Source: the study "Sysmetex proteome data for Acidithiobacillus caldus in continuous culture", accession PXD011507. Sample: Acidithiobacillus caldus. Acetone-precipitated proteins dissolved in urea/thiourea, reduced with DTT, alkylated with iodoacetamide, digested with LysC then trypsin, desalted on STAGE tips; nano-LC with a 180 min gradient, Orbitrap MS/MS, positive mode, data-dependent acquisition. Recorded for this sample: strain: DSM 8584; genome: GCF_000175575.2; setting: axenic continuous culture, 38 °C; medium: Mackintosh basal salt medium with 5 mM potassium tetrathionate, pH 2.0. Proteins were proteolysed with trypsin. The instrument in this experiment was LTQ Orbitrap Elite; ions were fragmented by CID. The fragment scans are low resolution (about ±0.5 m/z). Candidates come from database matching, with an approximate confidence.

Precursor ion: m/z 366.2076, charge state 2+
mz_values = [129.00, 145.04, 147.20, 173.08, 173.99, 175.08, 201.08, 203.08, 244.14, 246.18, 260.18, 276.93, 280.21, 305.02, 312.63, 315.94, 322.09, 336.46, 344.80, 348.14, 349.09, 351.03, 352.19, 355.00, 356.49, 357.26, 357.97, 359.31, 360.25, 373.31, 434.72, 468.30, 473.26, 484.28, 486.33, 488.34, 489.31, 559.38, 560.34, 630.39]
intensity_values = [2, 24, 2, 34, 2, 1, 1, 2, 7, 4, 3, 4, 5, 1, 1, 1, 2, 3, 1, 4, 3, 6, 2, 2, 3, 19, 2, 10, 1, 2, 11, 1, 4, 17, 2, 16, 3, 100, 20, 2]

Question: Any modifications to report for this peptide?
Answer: No, nothing to report.

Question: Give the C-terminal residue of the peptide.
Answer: R (arginine).

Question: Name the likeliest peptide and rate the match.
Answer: TAAELAR - 99%

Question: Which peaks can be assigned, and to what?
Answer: {"246.18": "y2", "359.31": "y3", "488.34": "y4", "559.38": "y5", "280.21": "y5++", "630.39": "y6", "173.08": "b2", "244.14": "b3", "486.33": "b5", "145.04": "a2", "357.26": "prec-H2O++", "360.25": "y3 M+1", "489.31": "y4 M+1", "560.34": "y5 M+1"}

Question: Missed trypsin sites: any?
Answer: It has none.

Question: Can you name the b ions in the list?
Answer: b2, b3 and b5.